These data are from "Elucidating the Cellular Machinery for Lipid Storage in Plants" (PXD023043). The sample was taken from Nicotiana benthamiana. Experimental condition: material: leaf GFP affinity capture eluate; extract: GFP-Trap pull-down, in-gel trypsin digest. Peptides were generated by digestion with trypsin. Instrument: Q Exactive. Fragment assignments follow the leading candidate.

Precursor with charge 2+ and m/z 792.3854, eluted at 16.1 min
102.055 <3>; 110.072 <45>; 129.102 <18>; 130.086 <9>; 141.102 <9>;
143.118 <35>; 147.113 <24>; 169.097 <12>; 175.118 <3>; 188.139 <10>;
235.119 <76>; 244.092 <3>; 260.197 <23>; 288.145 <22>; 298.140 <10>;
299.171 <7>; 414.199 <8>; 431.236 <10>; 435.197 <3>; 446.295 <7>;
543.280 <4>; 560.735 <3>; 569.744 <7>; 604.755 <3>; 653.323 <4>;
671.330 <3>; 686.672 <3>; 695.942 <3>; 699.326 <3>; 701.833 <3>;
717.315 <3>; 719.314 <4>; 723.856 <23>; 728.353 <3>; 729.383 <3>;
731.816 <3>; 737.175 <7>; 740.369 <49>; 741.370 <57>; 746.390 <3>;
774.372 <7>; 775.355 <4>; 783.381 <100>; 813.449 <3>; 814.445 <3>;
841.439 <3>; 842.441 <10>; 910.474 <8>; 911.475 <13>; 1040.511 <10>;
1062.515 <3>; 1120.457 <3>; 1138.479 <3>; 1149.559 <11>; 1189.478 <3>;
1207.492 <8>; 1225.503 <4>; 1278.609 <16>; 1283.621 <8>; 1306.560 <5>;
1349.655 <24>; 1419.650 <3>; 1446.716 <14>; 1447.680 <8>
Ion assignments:
- 102.055: imm E
- 110.072: imm H
- 129.102: y1-H2O
- 130.086: y1-NH3
- 141.102: internal PA-CO
- 147.113: y1
- 169.097: internal PA
- 235.119: b2
- 244.092: internal NE
- 260.197: y2
- 288.145: b3-H2O
- 298.140: internal PAE
- 435.197: b4
- 446.295: y4
- 560.735: b11-H2O++
- 569.744: b11++
- 604.755: b12-NH3++
- 719.314: b7-H2O
- 723.856: y14++
- 783.381: p-H2O++
- 1120.457: b11-H2O
- 1138.479: b11
- 1149.559: y11
- 1207.492: b12-H2O
- 1225.503: b12
- 1278.609: y12
- 1306.560: b13-H2O
- 1349.655: y13
- 1419.650: b14-H2O
- 1446.716: y14
Proposed sequence: HPAESTNASNESVLK
Est. probability: 0.99
PTMs: none
Chemical formula: C65H106N20O26
Error: -1.6 ppm
Bond coverage: 8 of 14
Measured neutral mass: 1582.756 Da
Order taken from the database: S5-E11